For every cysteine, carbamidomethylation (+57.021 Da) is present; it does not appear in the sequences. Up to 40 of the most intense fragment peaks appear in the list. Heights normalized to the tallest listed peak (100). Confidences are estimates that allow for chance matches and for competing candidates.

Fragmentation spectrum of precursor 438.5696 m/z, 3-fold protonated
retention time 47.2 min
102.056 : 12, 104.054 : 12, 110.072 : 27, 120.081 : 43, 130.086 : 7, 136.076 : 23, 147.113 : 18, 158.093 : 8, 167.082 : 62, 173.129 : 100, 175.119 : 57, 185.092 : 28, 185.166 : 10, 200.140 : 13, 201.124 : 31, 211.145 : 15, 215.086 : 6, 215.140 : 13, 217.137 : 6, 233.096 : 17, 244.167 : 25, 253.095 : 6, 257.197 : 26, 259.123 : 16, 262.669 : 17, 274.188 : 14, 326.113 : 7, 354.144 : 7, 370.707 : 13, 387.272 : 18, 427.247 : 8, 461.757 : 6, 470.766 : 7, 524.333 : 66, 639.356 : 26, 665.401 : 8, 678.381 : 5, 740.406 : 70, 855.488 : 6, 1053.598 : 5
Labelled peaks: 175.12: y1, 274.19: y2, 387.27: y3, 524.33: y4, 262.67: y4²⁺, 639.36: y5, 740.41: y6, 370.71: y6²⁺, 427.25: y7²⁺, 470.77: y8²⁺, 1053.60: y9, 158.09: y1-NH3, 461.76: y8-H2O²⁺, 102.06: a1, 233.10: a2, 173.13: internal-LS-CO, 201.12: internal-LS, 215.14: internal-LT, 253.10: internal-DH, 354.14: internal-TDH, 104.05: immonium M, 110.07: immonium H
Top candidate: EMLSLTDHLVR
Confidence in the match: 99%
Mods: none | Molecular formula: C56H96N16O18S | Precursor mass error: +4.6 ppm | Explained intensity: 62% | Backbone bonds with an ion: 9 of 10 | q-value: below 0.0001 | Neutral mass: 1312.687 Da

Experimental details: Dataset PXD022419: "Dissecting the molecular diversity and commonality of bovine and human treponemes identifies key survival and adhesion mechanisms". The proteins were cleaved with trypsin. Data acquired on Q Exactive.